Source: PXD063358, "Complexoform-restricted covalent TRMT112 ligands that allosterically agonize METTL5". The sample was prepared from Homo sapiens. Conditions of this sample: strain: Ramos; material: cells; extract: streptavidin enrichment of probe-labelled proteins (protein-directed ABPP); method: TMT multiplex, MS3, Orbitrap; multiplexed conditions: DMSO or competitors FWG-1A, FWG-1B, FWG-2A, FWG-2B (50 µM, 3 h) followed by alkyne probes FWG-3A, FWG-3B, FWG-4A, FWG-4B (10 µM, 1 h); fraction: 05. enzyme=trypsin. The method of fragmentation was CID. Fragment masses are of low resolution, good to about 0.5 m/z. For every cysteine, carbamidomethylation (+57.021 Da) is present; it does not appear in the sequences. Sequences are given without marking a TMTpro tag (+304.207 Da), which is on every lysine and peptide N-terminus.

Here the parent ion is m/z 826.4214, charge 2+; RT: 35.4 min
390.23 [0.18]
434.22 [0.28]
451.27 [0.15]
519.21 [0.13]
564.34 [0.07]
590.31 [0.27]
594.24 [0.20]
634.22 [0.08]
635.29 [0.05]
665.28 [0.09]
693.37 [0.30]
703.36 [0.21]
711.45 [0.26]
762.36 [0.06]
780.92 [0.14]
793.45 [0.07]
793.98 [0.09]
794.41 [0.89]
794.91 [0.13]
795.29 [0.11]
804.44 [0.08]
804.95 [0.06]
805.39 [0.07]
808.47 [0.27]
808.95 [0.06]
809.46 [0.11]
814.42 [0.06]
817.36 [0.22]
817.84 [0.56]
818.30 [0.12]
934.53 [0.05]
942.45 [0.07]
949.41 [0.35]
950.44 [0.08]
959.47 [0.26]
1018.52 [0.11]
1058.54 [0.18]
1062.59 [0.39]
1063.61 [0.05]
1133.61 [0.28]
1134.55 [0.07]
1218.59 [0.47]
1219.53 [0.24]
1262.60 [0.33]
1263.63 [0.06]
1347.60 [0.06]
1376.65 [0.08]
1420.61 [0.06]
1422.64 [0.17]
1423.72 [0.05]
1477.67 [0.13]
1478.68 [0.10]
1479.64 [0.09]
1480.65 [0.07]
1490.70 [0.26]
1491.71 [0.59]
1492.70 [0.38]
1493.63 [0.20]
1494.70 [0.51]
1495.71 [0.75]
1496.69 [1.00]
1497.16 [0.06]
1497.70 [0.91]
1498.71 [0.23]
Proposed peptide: ECVQQLAENTR (prob. 0.99)
Explained intensity: 40%
Cleavages seen: 9 of 10
Protein's organism: Homo sapiens
Neutral mass: 1650.828 Da
What each peak is: precursor-18^2 817.84 | y10 1218.59 | b6 1062.59 | b5 949.41 | b8 1262.60 | b3 693.37 | b7 1133.61 | b1 434.22 | y5 590.31 | y8 959.47 | y10 isotope 1219.53 | y6 703.36 | b2 594.24 | y9 1058.54 | y3 390.23 | b10 1477.67 | y4 519.21 | b10 isotope 1478.68 | a3 665.28 | b9 1376.65 | b5 isotope 950.44 | b4-17 804.44 | b7 isotope 1134.55 | a4 793.45 | y8-17 942.45 | y7-17 814.42 | b8 isotope 1263.63 | b6 isotope 1063.61